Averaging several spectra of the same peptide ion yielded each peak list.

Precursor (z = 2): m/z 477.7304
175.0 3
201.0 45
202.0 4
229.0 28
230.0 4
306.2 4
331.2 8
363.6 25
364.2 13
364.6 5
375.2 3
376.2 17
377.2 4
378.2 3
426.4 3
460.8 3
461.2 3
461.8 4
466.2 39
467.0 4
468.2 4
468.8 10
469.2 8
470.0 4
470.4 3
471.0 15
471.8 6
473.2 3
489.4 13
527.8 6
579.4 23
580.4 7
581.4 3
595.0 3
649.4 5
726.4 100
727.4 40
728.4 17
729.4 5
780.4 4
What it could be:
#1 DIFLC(+57.02)MR (99%)
Formula: C41H67N11O11S2 | Intensity explained: 73% | Bonds covered: 5 of 6 | Order not shown by the fragments: D1-I2
What each peak is:
| m/z | ion |
|---|---|
| 201.0 | a2 |
| 229.0 | b2 |
| 306.2 | y2 |
| 363.6 | y5 2+ |
| 376.2 | b3 |
| 377.2 | b3 isotope |
| 466.2 | y3 |
| 468.8 | precursor-H2O 2+ |
| 489.4 | b4 |
| 579.4 | y4 |
| 580.4 | y4 isotope |
| 649.4 | b5 |
| 726.4 | y5 |
| 727.4 | y5 isotope |
| 780.4 | b6 |

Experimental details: Source species: Danio rerio. The fragments were produced by CID. Fragments were measured at unit resolution, so match them within 0.5 m/z.